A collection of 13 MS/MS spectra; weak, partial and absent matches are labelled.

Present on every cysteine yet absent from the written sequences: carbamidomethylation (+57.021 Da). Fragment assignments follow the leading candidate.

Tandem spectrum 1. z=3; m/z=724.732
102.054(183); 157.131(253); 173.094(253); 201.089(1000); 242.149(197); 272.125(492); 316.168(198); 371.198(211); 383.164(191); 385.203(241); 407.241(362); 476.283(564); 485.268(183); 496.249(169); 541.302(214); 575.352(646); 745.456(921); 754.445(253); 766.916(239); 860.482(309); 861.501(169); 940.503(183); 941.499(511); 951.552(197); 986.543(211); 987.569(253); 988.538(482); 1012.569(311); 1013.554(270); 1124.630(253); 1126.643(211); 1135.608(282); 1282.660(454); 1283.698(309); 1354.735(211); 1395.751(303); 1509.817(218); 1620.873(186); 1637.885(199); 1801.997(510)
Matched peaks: 476.283 -> y4, 575.352 -> y5 +V, 745.456 -> y7 +GL, 860.482 -> y8 +D, 988.538 -> y9 +Q, 1135.608 -> y10 +F, 1282.660 -> y11 +F, 1395.751 -> y12 +L, 766.916 -> y13^2+ +H, 1801.997 -> y16 +GLV, 986.543 -> y18^2+ +AV, 201.089 -> b2 +AE, 272.125 -> b3 +A, 371.198 -> b4 +V, 541.302 -> b6 +GL, 940.503 -> b18-NH3^2+, 173.094 -> a2, 407.241 -> GLVH internal, 102.054 -> imm. E
Candidate: AEAVGLVHLFFQDGLVTVTR (very high, 99%)
Explained intensity: 61%
Neutral mass: 2171.174 Da

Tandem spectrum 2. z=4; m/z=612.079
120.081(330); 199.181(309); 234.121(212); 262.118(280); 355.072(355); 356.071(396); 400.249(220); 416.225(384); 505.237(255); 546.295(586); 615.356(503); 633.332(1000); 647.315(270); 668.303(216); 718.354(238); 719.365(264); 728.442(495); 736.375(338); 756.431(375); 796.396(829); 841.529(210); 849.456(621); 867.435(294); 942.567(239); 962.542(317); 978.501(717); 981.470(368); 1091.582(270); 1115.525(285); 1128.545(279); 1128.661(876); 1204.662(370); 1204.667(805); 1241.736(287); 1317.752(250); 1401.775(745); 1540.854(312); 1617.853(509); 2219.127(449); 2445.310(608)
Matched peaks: 546.295 -> y4, 633.332 -> y5 +S, 796.396 -> y6 +Y, 867.435 -> y7 +A, 981.470 -> y8 +N, 1128.545 -> y9 +F, 2219.127 -> y18, 849.456 -> b7, 962.542 -> b8 +I, 1204.667 -> b10 +IE, 1317.752 -> b11 +I, 416.225 -> b7-H2O^2+, 199.181 -> a2, 234.121 -> FN-CO internal, 262.118 -> FN internal, 120.081 -> imm. F
Candidate: IIAHREEIIEIFNAYSENRK (very high, 99%)
Explained intensity: 44%
Neutral mass: 2444.287 Da

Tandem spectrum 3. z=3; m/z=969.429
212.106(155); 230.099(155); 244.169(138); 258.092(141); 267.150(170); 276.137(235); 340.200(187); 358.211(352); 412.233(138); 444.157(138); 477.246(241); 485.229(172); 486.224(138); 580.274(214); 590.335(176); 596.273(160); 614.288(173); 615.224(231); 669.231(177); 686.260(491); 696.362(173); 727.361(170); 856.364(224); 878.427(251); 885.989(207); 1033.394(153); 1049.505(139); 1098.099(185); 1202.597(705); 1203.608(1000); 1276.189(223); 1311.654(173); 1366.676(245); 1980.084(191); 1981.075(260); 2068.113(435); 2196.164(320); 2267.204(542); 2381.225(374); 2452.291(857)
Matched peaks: 477.246 -> y4, 590.335 -> y5 +L, 878.427 -> y7 +CQ, 1202.597 -> y10 +PNL, 856.364 -> b7, 267.150 -> a2, 1203.608 -> y10 iso1
Candidate: FFSQSCVPCADGNAYPNLCQLCIGK (low, 60%)
Neutral mass: 2905.265 Da

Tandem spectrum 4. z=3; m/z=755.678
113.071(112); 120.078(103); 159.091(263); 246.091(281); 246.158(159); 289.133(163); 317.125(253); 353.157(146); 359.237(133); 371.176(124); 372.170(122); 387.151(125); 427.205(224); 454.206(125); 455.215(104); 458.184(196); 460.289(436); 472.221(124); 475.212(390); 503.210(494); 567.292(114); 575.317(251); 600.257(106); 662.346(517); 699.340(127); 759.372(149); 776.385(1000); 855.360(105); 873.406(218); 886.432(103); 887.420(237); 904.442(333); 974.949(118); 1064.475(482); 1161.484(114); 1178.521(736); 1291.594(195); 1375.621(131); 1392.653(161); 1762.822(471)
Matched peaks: 246.158 -> y2 +AR, 359.237 -> y3 +L, 460.289 -> y4 +T, 575.317 -> y5 +D, 662.346 -> y6 +S, 776.385 -> y7 +N, 904.442 -> y8 +Q, 1064.475 -> y9 +C, 1178.521 -> y10 +N, 1291.594 -> y11 +L, 1392.653 -> y12 +T, 1762.822 -> y15 +PSW, 974.949 -> y16^2+ +W, 246.091 -> b3 +GMG, 317.125 -> b4 +A, 503.210 -> b5 +W, 600.257 -> b6 +P, 759.372 -> y7-NH3, 886.432 -> y8-H2O, 887.420 -> y8-NH3, 1161.484 -> y10-NH3, 1375.621 -> y12-NH3, 873.406 -> y15-NH3^2+, 855.360 -> b8-H2O, 289.133 -> a4, 475.212 -> a5, 472.221 -> PSWT internal, 159.091 -> imm. W
Candidate: GMGAWPSWTLNCQNSDTLAR (very high, 99%)
Explained intensity: 83%
Neutral mass: 2264.012 Da

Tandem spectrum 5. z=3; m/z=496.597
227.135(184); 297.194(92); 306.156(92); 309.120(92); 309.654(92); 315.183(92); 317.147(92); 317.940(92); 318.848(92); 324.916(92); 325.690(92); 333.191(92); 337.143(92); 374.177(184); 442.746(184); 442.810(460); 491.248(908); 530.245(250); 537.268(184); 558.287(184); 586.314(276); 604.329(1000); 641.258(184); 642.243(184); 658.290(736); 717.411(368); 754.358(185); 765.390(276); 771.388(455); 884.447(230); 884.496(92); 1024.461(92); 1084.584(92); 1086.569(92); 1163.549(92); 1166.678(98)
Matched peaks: 491.248 -> y5, 604.329 -> y6 +L, 717.411 -> y7 +L, 530.245 -> b5, 658.290 -> b7 +AG, 771.388 -> b8 +L, 884.447 -> b9 +L, 586.314 -> y6-H2O, 641.258 -> b7-NH3, 754.358 -> b8-NH3
Candidate: NPFGNAGLLLGEASK (high, 90%)
Explained intensity: 57%
Neutral mass: 1486.769 Da

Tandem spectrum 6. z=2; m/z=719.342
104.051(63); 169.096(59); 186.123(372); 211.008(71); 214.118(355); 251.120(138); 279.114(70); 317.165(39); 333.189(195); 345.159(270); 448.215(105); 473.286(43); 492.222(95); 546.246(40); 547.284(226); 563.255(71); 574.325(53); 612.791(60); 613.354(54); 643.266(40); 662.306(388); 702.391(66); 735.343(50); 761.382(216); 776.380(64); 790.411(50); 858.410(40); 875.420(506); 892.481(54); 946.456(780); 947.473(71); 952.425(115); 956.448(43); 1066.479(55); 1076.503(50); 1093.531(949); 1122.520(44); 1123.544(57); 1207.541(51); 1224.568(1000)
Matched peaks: 333.189 -> y3 +SAR, 448.215 -> y4 +D, 547.284 -> y5 +V, 662.306 -> y6 +D, 761.382 -> y7 +V, 875.420 -> y8 +N, 946.456 -> y9 +A, 1093.531 -> y10 +F, 1224.568 -> y11 +M, 612.791 -> y11^2+, 214.118 -> b2 +NV, 345.159 -> b3 +M, 492.222 -> b4 +F, 563.255 -> b5 +A, 776.380 -> b7 +NV, 858.410 -> y8-NH3, 1076.503 -> y10-NH3, 1207.541 -> y11-NH3, 546.246 -> b5-NH3, 186.123 -> a2, 317.165 -> a3, 251.120 -> MF-CO internal, 279.114 -> MF internal, 104.051 -> imm. M
Candidate: NVMFANVDVDSAR (very high, 99%)
Explained intensity: 87%
Neutral mass: 1436.669 Da

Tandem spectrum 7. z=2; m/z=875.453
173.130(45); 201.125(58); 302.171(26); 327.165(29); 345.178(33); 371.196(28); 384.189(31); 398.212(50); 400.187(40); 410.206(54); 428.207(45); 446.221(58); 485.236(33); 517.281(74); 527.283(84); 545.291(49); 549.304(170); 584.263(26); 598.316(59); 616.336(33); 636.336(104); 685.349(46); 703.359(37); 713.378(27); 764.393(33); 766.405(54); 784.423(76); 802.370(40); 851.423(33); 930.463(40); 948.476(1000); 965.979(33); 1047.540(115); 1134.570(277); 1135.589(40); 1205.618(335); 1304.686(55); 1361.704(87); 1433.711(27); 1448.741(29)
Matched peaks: 549.304 -> y5, 636.336 -> y6 +S, 764.393 -> y7 +Q, 851.423 -> y8 +S, 948.476 -> y9 +P, 1047.540 -> y10 +V, 1134.570 -> y11 +S, 1205.618 -> y12 +A, 1304.686 -> y13 +V, 1361.704 -> y14 +G, 1448.741 -> y15 +S, 201.125 -> b2 +TV, 302.171 -> b3 +T, 446.221 -> b5 +SG, 545.291 -> b6 +V, 616.336 -> b7 +A, 703.359 -> b8 +S, 930.463 -> y9-H2O, 371.196 -> b4-H2O, 428.207 -> b5-H2O, 527.283 -> b6-H2O, 598.316 -> b7-H2O, 685.349 -> b8-H2O, 784.423 -> b9-H2O, 173.130 -> a2, 345.178 -> VTSG internal, 584.263 -> PSQSPS internal
Candidate: TVTSGVASVPSQSPSFAK (very high, 99%)
Explained intensity: 85%
Neutral mass: 1748.891 Da

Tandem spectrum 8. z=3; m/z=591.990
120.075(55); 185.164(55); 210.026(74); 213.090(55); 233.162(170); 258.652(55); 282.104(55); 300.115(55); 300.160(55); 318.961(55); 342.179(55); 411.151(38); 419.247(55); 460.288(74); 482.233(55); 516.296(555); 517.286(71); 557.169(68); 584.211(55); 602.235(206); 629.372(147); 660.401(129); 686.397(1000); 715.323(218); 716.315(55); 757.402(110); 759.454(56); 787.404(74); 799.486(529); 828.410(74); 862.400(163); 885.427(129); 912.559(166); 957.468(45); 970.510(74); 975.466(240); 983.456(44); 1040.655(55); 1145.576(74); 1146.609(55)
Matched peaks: 419.247 -> y3 +LMR, 516.296 -> y4 +P, 258.652 -> y4^2+, 629.372 -> y5 +L, 686.397 -> y6 +G, 799.486 -> y7 +L, 912.559 -> y8 +I, 757.402 -> y14^2+, 862.400 -> b8, 975.466 -> b9 +I, 1145.576 -> b11 +LG, 716.315 -> b7-H2O, 957.468 -> b9-H2O, 233.162 -> a2, 602.235 -> PDSSSQ internal
Candidate: FLPDSSSQILGLPLMR (high, 90%)
Explained intensity: 67%
Neutral mass: 1772.948 Da

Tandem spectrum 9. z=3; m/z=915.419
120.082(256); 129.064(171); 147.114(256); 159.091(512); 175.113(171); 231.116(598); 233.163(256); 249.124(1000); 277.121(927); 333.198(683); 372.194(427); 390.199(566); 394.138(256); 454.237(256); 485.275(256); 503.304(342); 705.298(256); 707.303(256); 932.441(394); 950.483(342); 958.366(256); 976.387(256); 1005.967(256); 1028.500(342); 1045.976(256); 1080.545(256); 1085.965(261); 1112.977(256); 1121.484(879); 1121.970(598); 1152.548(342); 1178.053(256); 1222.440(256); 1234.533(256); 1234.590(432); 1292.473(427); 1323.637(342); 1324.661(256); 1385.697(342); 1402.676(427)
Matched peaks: 147.114 -> y1 +K, 333.198 -> y2 +W, 503.304 -> y4 +GL, 950.483 -> y7 +FWN, 1152.548 -> y9 +SD, 1005.967 -> y16^2+, 1085.965 -> y17^2+ +C, 1178.053 -> y19^2+ +IA, 1234.590 -> y20^2+ +L, 277.121 -> b2 +EF, 390.199 -> b3 +L, 1121.484 -> b18^2+, 372.194 -> b3-H2O, 485.275 -> b4-H2O, 1112.977 -> b18-NH3^2+, 249.124 -> a2, 120.082 -> imm. F, 159.091 -> imm. W
Candidate: EFLIACIEDHSYNSDFWNGLWK (high, 90%)
Explained intensity: 55%
Neutral mass: 2743.235 Da

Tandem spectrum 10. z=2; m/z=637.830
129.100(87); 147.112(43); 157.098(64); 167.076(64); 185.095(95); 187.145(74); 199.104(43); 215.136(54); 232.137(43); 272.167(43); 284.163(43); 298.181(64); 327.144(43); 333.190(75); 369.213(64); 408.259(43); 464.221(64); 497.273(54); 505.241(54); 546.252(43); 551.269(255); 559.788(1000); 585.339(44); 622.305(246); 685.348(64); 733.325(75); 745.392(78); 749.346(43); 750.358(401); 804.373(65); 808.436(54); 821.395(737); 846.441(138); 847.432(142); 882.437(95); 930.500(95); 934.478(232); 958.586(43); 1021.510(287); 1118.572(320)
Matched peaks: 232.137 -> y2 +GR, 333.190 -> y3 +T, 464.221 -> y4 +M, 551.269 -> y5 +S, 622.305 -> y6 +A, 750.358 -> y7 +Q, 821.395 -> y8 +A, 934.478 -> y9 +L, 1021.510 -> y10 +S, 1118.572 -> y11 +P, 559.788 -> y11^2+, 157.098 -> b2 +GV, 733.325 -> y7-NH3, 804.373 -> y8-NH3, 129.100 -> a2, 284.163 -> VPS internal, 369.213 -> PSLA internal, 497.273 -> PSLAQ internal
Candidate: GVPSLAQASMTGR (very high, 99%)
Explained intensity: 74%
Neutral mass: 1273.645 Da

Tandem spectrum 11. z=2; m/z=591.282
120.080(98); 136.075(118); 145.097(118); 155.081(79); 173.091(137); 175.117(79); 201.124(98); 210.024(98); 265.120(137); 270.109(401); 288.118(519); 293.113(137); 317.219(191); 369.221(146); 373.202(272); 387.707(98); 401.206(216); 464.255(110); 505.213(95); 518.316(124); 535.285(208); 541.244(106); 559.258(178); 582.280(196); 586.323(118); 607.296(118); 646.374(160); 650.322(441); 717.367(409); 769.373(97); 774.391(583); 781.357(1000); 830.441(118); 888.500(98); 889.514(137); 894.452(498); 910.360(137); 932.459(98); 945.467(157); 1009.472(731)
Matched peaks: 317.219 -> y3 +LGK, 464.255 -> y4 +M[+15.9949], 535.285 -> y5 +A, 650.322 -> y6 +D, 781.357 -> y7 +M, 894.452 -> y8 +I, 1009.472 -> y9 +D, 173.091 -> b2 +AT, 288.118 -> b3 +D, 401.206 -> b4 +I, 586.323 -> y6-CH4SO, 830.441 -> y8-CH4SO, 945.467 -> y9-CH4SO, 155.081 -> b2-H2O, 270.109 -> b3-H2O, 145.097 -> a2, 582.280 -> p-H2O^2+
Candidate: ATDIMDAM[+15.9949]LGK (very high, 99%)
Explained intensity: 59%
Neutral mass: 1180.549 Da

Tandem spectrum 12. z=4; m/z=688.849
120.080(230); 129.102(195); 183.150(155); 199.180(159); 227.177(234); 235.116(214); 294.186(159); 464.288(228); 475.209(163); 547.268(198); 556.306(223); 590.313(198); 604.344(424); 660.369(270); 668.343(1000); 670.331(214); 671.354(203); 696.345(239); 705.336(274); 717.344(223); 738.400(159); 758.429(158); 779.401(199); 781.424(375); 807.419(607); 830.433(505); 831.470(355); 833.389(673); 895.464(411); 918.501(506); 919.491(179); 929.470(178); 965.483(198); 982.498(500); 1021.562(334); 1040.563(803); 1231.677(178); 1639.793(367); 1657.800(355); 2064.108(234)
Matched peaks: 464.288 -> y4, 668.343 -> y6 +GM[+15.9949], 781.424 -> y7 +L, 895.464 -> y8 +N, 982.498 -> y9 +S, 556.306 -> b5, 705.336 -> b13^2+, 1657.800 -> b15 +FT, 929.470 -> b17^2+ +IS, 129.102 -> y1-H2O, 604.344 -> y6-CH4SO, 831.470 -> y8-CH4SO, 918.501 -> y9-CH4SO, 965.483 -> y9-NH3, 590.313 -> y11-NH3^2+, 696.345 -> b13-H2O^2+, 1639.793 -> b15-H2O, 120.080 -> imm. F
Candidate: EGKLQPHEFQGGTFTISNLGM[+15.9949]FGIK (high, 90%)
Explained intensity: 50%
Neutral mass: 2751.367 Da

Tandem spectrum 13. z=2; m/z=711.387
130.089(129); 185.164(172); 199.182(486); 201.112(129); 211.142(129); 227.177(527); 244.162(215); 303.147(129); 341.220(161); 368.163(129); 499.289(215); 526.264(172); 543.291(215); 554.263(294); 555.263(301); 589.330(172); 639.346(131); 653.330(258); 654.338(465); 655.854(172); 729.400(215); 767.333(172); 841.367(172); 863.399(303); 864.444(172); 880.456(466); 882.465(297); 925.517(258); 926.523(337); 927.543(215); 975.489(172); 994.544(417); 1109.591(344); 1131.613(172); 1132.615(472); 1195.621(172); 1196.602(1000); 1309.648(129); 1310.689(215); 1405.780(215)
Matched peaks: 244.162 -> y2 +PK, 554.263 -> y4 +M[+15.9949]Y, 653.330 -> y5 +V, 880.456 -> y7 +NL, 1195.621 -> y10 +SDL, 227.177 -> b2 +IL, 589.330 -> y5-CH4SO, 639.346 -> b6-NH3, 199.182 -> a2, 341.220 -> LNL internal
Candidate: ILSDLNLVM[+15.9949]YPK (high, 90%)
Explained intensity: 27%
Neutral mass: 1420.759 Da

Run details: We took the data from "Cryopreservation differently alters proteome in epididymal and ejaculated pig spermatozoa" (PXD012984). This one is from Sus scrofa domesticus. The study compares the proteome of fresh and frozen-thawed boar spermatozoa taken from the cauda epididymis and from the ejaculate of the same boars, which differ in how well they survive freezing. Four sperm sources (fresh and frozen-thawed, epididymal and ejaculated) were quantified by SWATH with three technical replicates each. Sample details: material: spermatozoa. Proteins were digested with trypsin. The instrument in this experiment was TripleTOF 5600.